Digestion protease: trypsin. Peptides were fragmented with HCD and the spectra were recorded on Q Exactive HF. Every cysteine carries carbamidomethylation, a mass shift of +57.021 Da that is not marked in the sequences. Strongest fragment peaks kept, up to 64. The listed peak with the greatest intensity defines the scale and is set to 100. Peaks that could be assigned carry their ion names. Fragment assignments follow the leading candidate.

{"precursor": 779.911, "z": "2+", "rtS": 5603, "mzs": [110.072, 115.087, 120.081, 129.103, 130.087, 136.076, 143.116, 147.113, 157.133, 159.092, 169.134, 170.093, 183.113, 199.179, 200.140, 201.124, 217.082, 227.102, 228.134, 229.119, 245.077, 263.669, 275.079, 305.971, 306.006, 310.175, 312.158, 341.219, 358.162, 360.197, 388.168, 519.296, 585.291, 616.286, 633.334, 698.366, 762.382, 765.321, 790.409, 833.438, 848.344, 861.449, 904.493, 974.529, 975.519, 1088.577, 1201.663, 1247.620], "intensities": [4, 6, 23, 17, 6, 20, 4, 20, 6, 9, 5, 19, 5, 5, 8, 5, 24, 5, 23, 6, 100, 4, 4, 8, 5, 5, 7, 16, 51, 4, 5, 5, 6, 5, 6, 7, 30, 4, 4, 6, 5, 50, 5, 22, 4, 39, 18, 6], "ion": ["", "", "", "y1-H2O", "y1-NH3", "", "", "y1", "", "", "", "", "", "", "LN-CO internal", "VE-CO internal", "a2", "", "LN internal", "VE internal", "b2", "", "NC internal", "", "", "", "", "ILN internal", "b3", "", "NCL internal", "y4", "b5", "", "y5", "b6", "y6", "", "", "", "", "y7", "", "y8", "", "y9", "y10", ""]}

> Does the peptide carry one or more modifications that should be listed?
No.

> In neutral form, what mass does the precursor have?
1557.807 Da, calculated as (m/z − 1.00728) × 2.

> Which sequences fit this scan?
DEILNIVENCLVK, 99%